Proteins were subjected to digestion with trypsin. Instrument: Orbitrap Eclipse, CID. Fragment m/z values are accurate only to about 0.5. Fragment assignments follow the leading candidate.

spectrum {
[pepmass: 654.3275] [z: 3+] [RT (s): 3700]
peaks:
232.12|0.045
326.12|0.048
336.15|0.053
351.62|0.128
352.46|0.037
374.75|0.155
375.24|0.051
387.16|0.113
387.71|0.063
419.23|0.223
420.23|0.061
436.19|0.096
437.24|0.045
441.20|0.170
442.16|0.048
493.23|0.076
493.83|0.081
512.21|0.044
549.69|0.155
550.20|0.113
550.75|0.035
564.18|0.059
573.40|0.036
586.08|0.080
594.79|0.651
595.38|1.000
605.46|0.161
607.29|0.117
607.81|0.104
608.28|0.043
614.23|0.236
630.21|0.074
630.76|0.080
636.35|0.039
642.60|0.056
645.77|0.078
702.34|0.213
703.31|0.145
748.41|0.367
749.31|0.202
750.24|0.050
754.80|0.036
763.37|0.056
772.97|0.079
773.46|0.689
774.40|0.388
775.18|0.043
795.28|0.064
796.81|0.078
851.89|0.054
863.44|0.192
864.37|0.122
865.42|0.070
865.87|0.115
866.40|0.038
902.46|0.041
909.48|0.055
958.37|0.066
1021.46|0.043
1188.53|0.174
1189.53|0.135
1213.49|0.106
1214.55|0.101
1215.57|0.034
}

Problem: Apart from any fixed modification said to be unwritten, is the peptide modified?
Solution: Yes, it has a TMTpro tag on the N-terminus.

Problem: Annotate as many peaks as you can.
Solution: y2 232.12, y4 436.19, y5 564.18, y6^2 326.12, y7 748.41, y7^2 374.75, y8 863.44, y11 1188.53, y11^2 594.79, y12^2 630.21, b1 419.23, b3 573.40, b4 702.34, b5 773.46, b5^2 387.16, b8^2 549.69, b9 1213.49, b9^2 607.29, b14^2 865.87, b1 M+1 420.23, y7 M+1 749.31, b5 M+1 774.40, y8 M+1 864.37, y11 M+1 1189.53, b9 M+1 1214.55

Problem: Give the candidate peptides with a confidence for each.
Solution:
1) [+304.2071]-NPGEAPDLDPSQGFGR	confident

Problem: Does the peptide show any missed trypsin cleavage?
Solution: No missed cleavages.